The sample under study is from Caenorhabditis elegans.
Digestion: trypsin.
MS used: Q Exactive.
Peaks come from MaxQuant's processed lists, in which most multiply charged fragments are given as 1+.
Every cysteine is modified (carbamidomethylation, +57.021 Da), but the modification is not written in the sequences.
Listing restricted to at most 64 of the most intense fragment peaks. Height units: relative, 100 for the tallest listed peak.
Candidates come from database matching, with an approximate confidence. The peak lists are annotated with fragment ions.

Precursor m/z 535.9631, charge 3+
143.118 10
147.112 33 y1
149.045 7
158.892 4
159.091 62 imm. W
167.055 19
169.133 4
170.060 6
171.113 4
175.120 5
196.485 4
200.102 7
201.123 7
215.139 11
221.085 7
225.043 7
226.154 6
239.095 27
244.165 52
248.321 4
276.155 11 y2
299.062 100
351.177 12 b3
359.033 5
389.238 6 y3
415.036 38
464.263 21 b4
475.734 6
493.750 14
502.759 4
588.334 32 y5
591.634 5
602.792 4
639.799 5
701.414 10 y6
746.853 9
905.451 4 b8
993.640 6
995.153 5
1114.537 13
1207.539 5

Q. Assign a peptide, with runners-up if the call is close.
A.
1. NVHLAPSWLAQLEK (99%)

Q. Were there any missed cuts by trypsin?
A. None.

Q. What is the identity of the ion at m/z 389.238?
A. The signal at m/z 389.238 is annotated y3: the last 3 residues (LEK), charge 1+.